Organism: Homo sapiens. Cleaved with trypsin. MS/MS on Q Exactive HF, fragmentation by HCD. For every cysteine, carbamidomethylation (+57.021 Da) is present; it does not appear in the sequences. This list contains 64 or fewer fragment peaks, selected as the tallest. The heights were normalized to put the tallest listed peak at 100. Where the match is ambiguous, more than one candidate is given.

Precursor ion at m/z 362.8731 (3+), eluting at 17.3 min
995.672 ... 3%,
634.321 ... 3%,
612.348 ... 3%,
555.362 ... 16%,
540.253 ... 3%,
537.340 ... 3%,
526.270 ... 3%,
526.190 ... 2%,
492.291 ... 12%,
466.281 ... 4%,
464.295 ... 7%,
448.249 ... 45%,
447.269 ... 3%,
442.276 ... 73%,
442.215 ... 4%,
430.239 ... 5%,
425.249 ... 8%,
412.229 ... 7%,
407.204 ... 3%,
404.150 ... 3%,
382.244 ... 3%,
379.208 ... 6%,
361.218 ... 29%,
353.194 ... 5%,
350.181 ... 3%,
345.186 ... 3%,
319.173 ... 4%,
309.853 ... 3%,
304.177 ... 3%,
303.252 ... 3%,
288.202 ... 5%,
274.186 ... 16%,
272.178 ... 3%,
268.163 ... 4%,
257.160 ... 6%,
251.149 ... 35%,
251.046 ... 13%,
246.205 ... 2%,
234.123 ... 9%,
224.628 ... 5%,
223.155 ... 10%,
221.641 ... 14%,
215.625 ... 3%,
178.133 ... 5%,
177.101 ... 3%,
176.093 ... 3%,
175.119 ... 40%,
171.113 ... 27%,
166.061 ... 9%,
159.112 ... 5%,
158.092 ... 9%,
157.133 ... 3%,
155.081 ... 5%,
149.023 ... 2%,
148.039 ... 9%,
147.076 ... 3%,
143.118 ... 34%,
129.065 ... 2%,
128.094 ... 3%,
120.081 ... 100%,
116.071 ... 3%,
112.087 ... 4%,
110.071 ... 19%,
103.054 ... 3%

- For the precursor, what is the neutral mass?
  Taking the proton mass 1.00728 off the m/z and then multiplying by 3 gives 1085.597 Da.

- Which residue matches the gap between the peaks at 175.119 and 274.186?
  The observed gap, 99.067, agrees with the residue mass of valine (V), 99.068.

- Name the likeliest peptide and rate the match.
  LHLAGFSSVR (99%)

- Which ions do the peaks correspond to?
  110.071 = imm. H; 112.087 = imm. R-NH3; 120.081 = imm. F; 129.065 = int(AG); 158.092 = y_1-NH3; 175.119 = y_1; 215.625 = y_4-H2O²⁺; 223.155 = a_2; 224.628 = y_4²⁺; 251.149 = b_2; 257.160 = y_2-NH3; 274.186 = y_2; 361.218 = y_3; 379.208 = int(HLAG); 430.239 = y_4-H2O; 448.249 = y_4; 464.295 = a_5; 492.291 = b_5